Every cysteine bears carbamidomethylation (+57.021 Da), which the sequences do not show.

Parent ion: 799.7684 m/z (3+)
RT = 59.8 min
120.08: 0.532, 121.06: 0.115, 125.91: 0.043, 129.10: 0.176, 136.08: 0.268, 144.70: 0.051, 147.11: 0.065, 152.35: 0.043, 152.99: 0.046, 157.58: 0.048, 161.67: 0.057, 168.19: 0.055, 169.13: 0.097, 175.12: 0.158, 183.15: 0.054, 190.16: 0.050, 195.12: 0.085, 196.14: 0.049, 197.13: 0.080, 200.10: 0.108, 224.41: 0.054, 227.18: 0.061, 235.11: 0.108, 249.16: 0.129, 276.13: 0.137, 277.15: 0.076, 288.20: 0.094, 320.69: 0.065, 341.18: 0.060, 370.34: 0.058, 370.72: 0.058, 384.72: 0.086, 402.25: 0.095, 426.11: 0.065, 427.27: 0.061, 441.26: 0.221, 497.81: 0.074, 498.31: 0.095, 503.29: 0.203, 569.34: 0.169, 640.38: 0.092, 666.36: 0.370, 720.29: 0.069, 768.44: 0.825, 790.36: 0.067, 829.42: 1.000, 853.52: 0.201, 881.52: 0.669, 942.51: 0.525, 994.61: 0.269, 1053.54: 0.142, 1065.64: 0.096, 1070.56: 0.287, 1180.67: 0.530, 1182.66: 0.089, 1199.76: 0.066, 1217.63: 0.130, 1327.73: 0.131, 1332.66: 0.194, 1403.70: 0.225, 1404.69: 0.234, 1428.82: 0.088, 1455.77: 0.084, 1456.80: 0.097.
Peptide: VREALAQLLADFQIYYTNLR (prob. 99%)
Modified residues: none
Chemical formula: C110H173N29O31
Matched intensity: 79%
Backbone bonds with an ion: 15 of 19
Ion assignments:
120.08: 0.532 "b2-NH3^2+", 121.06: 0.115 "unassigned", 125.91: 0.043 "unassigned", 129.10: 0.176 "unassigned", 136.08: 0.268 "imm. Y", 144.70: 0.051 "unassigned", 147.11: 0.065 "unassigned", 152.35: 0.043 "unassigned", 152.99: 0.046 "unassigned", 157.58: 0.048 "unassigned", 161.67: 0.057 "unassigned", 168.19: 0.055 "unassigned", 169.13: 0.097 "unassigned", 175.12: 0.158 "y1", 183.15: 0.054 "unassigned", 190.16: 0.050 "unassigned", 195.12: 0.085 "unassigned", 196.14: 0.049 "unassigned", 197.13: 0.080 "unassigned", 200.10: 0.108 "int. AQ", 224.41: 0.054 "unassigned", 227.18: 0.061 "int. LL", 235.11: 0.108 "unassigned", 249.16: 0.129 "int. IY-CO", 276.13: 0.137 "int. FQ", 277.15: 0.076 "int. IY", 288.20: 0.094 "y2", 320.69: 0.065 "b6^2+", 341.18: 0.060 "unassigned", 370.34: 0.058 "unassigned", 370.72: 0.058 "unassigned", 384.72: 0.086 "b7^2+", 402.25: 0.095 "y3", 426.11: 0.065 "unassigned", 427.27: 0.061 "unassigned", 441.26: 0.221 "b8^2+", 497.81: 0.074 "b9^2+", 498.31: 0.095 "unassigned", 503.29: 0.203 "y4", 569.34: 0.169 "b5", 640.38: 0.092 "b6", 666.36: 0.370 "y5", 720.29: 0.069 "unassigned", 768.44: 0.825 "b7", 790.36: 0.067 "unassigned", 829.42: 1.000 "y6", 853.52: 0.201 "a8", 881.52: 0.669 "b8", 942.51: 0.525 "y7", 994.61: 0.269 "b9", 1053.54: 0.142 "y8-NH3", 1065.64: 0.096 "b10", 1070.56: 0.287 "y8", 1180.67: 0.530 "b11", 1182.66: 0.089 "unassigned", 1199.76: 0.066 "unassigned", 1217.63: 0.130 "y9", 1327.73: 0.131 "b12", 1332.66: 0.194 "y10", 1403.70: 0.225 "y11", 1404.69: 0.234 "y11 iso1", 1428.82: 0.088 "unassigned", 1455.77: 0.084 "unassigned", 1456.80: 0.097 "unassigned".

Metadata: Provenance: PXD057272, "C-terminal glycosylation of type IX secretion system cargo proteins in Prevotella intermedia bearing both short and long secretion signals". Source species: Prevotella intermedia ATCC 25611 = DSM 20706. Recorded for this sample: strain: ATCC 25611; medium: brain-heart infusion and tryptic soy broth with hemin, vitamin K and cysteine; time: 24 h growth. Proteins were cut into peptides with trypsin. Instrument: Orbitrap Fusion Lumos.